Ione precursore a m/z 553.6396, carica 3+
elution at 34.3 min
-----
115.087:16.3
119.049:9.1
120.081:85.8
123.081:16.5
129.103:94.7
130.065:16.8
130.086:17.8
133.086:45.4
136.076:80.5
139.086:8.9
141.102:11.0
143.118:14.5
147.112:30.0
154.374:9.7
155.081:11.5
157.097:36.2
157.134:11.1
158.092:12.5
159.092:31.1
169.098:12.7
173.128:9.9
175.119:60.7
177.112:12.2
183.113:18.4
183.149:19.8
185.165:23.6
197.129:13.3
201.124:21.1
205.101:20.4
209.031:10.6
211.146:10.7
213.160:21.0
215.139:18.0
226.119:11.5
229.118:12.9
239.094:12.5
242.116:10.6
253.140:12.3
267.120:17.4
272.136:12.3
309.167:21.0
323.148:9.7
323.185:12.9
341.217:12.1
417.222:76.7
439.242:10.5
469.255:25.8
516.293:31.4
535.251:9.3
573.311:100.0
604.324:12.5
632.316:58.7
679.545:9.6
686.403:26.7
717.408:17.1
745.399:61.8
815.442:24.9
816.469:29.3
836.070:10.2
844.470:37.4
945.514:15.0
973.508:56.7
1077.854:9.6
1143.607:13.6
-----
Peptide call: [Formyl]-AVRNYLVELGVGANR (confidence 0.75) or anything else (confidence 0.25)
Neutral mass: 1657.897 Da
Ion assignments:
-----
115.087:16.3 = n/a
119.049:9.1 = n/a
120.081:85.8 = n/a
123.081:16.5 = n/a
129.103:94.7 = int(GV-CO)
130.065:16.8 = n/a
130.086:17.8 = n/a
133.086:45.4 = n/a
136.076:80.5 = imm(Y)
139.086:8.9 = n/a
141.102:11.0 = n/a
143.118:14.5 = n/a
147.112:30.0 = n/a
154.374:9.7 = n/a
155.081:11.5 = n/a
157.097:36.2 = int(GV)
157.134:11.1 = n/a
158.092:12.5 = y1-NH3
159.092:31.1 = n/a
169.098:12.7 = n/a
173.128:9.9 = n/a
175.119:60.7 = y1
177.112:12.2 = n/a
183.113:18.4 = n/a
183.149:19.8 = n/a
185.165:23.6 = int(LV-CO)
197.129:13.3 = n/a
201.124:21.1 = int(VE-CO)
205.101:20.4 = n/a
209.031:10.6 = n/a
211.146:10.7 = n/a
213.160:21.0 = int(LV)
215.139:18.0 = n/a
226.119:11.5 = n/a
229.118:12.9 = int(VE)
239.094:12.5 = n/a
242.116:10.6 = n/a
253.140:12.3 = n/a
267.120:17.4 = n/a
272.136:12.3 = y2-NH3
309.167:21.0 = n/a
323.148:9.7 = n/a
323.185:12.9 = n/a
341.217:12.1 = n/a
417.222:76.7 = y4
439.242:10.5 = n/a
469.255:25.8 = b4
516.293:31.4 = y5
535.251:9.3 = n/a
573.311:100.0 = y6
604.324:12.5 = a5
632.316:58.7 = b5
679.545:9.6 = n/a
686.403:26.7 = y7
717.408:17.1 = a6
745.399:61.8 = b6
815.442:24.9 = y8
816.469:29.3 = n/a
836.070:10.2 = n/a
844.470:37.4 = b7
945.514:15.0 = a8
973.508:56.7 = b8
1077.854:9.6 = n/a
1143.607:13.6 = b10
-----

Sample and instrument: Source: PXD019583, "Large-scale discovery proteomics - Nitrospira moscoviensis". organism=Nitrospira moscoviensis. The sample: strain: M-1; genome: NZ_CP011801.1; material: cells; medium: NOB mineral salts medium with nitrite; setting: membrane bioreactor, steady state; extract: membrane protein fraction (DDM solubilised). The proteins were cleaved with trypsin. Spectrometer: Q Exactive.